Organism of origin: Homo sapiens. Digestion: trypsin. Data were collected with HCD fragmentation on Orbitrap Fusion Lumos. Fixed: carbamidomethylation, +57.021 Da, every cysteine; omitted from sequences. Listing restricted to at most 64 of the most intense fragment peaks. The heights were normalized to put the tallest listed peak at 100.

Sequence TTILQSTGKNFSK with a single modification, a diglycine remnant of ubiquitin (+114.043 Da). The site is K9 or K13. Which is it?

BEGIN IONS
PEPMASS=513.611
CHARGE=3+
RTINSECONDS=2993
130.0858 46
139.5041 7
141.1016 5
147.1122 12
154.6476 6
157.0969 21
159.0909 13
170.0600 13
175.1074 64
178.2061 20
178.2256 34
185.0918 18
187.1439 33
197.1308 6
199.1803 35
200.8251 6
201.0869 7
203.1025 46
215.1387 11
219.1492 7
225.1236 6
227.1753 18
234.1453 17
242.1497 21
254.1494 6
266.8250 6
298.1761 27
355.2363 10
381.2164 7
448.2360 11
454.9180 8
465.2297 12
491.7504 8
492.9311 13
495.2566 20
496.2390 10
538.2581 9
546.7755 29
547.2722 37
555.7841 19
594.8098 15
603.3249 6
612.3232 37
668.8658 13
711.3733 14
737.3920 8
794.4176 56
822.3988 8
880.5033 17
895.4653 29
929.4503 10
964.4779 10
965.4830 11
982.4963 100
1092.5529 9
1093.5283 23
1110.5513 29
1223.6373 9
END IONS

Modification site K9, peptide TTILQSTGK(+114.04)NFSK. The observation of y1 at 147.1122, y2 at 234.1453 and y3 at 381.2164 is consistent with K9 and inconsistent with K13.

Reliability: 0.99
Peak annotations: {"y1": 147.1122, "y2": 234.1453, "y3": 381.2164, "y4": 495.2566, "y5": 737.3920, "y6": 794.4176, "y7": 895.4653, "y7++": 448.2360, "y8": 982.4963, "y8++": 491.7504, "y9": 1110.5513, "y9++": 555.7841, "y10": 1223.6373, "y10++": 612.3232, "y11++": 668.8658, "b2": 203.1025, "y1-NH3": 130.0858, "y8-H2O": 964.4779, "y9-H2O": 1092.5529, "y9-NH3": 1093.5283, "y9-H2O++": 546.7755, "y9-NH3++": 547.2722, "y10-H2O++": 603.3249, "b2-H2O": 185.0918, "b3-H2O": 298.1761, "a2": 175.1074, "int. TI-CO": 187.1439, "int. TI-H2O": 197.1308, "int. IL-CO": 199.1803, "int. TI": 215.1387, "int. IL": 227.1753, "int. LQ": 242.1497, "int. ILQ": 355.2363, "y8-H2O isotope": 965.4830}